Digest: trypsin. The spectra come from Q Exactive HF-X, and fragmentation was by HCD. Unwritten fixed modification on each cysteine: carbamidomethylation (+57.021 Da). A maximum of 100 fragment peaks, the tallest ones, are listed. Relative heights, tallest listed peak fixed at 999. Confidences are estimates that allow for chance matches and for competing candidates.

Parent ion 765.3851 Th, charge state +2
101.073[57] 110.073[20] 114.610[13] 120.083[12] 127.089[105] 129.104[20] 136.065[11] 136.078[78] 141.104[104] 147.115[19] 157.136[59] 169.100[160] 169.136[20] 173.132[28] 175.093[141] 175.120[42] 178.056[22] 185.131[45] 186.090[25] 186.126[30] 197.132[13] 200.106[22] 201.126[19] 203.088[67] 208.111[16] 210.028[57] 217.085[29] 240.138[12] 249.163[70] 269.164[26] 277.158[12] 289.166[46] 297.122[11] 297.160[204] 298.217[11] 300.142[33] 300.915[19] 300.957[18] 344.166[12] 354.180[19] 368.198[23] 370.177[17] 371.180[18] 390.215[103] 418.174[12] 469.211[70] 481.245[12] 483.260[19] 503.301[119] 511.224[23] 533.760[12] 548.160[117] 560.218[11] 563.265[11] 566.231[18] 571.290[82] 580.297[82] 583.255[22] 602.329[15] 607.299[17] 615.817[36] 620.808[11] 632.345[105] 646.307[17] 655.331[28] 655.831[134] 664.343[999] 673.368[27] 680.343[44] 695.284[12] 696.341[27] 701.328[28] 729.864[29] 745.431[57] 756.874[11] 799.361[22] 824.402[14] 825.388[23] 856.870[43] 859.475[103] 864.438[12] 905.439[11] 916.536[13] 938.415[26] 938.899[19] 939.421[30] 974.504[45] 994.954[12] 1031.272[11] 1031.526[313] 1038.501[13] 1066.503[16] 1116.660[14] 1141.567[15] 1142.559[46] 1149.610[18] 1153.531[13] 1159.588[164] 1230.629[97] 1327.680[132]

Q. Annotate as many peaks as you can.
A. [(175.120, "y1"), (289.166, "y2"), (390.215, "y3"), (503.301, "y4"), (632.345, "y5"), (745.431, "y6"), (859.475, "y7"), (974.504, "y8"), (1031.526, "y9"), (1159.588, "y10"), (580.297, "y10++"), (1230.629, "y11"), (615.817, "y11++"), (1327.680, "y12"), (664.343, "y12++"), (729.864, "y13++"), (203.088, "b2"), (300.142, "b3"), (371.180, "b4"), (1141.567, "y10-H2O"), (1142.559, "y10-NH3"), (571.290, "y10-H2O++"), (607.299, "y11-NH3++"), (655.831, "y12-NH3++"), (175.093, "a2"), (756.874, "precursor-NH3++"), (141.104, "internal-PA-CO"), (169.100, "internal-PA"), (186.090, "internal-QG"), (200.106, "internal-AQ"), (297.160, "internal-PAQ"), (354.180, "internal-PAQG"), (469.211, "internal-PAQGD"), (583.255, "internal-PAQGDN"), (101.073, "immonium Q")]

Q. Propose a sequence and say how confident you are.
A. AMPAQGDNLELTNR
Match confidence: firm

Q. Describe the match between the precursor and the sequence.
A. Compared with the calculated m/z (765.3725), the error amounts to +16.5 ppm.

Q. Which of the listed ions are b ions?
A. b2, b3 and b4.